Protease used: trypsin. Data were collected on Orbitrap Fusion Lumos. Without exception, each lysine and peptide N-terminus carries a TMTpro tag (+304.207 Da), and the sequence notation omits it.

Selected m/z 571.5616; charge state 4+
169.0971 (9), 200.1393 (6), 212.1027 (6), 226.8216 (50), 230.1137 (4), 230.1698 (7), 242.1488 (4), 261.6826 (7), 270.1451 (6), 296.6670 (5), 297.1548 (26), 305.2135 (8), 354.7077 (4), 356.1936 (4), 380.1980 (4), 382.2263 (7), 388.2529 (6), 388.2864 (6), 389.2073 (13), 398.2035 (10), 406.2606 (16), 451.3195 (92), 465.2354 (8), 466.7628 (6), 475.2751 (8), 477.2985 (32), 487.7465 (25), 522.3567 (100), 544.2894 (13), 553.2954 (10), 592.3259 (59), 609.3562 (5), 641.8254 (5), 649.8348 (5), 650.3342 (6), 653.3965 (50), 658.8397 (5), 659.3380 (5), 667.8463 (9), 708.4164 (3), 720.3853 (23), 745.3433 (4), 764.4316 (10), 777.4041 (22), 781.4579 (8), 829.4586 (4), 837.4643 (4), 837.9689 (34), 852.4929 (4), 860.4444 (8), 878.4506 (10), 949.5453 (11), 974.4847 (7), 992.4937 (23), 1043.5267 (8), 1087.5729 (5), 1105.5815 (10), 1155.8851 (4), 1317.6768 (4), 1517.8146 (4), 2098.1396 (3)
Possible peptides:
#1 TADQGTNIQTPAQMAK - almost certain
Mods: only the fixed ones
Monoisotopic mass: 2282.2186 Da
Precursor mass error: -0.6 ppm
Share of listed intensity explained: 68%
Precursor neutral mass: 2282.217 Da
Residues whose order the peaks leave open: Q9-T10
Explained peaks:
PA internal	169.0971
QT-H2O internal	212.1027
QT internal	230.1137
IQ internal	242.1488
y(2)++	261.6826
TPA internal	270.1451
PAQ internal	297.1548
cleaved tag	305.2135
NIQ internal	356.1936
QTPA internal	398.2035
b(1)	406.2606
y(1)	451.3195
y(6)-NH3++	466.7628
y(6)++	475.2751
b(2)	477.2985
y(2)	522.3567
b(3)	592.3259
y(3)	653.3965
b(4)	720.3853
y(4)-NH3	764.4316
b(5)	777.4041
y(4)	781.4579
y(5)	852.4929
b(6)-H2O	860.4444
b(6)	878.4506
y(6)	949.5453
b(7)-H2O	974.4847
b(7)	992.4937
b(8)-H2O	1087.5729
b(8)	1105.5815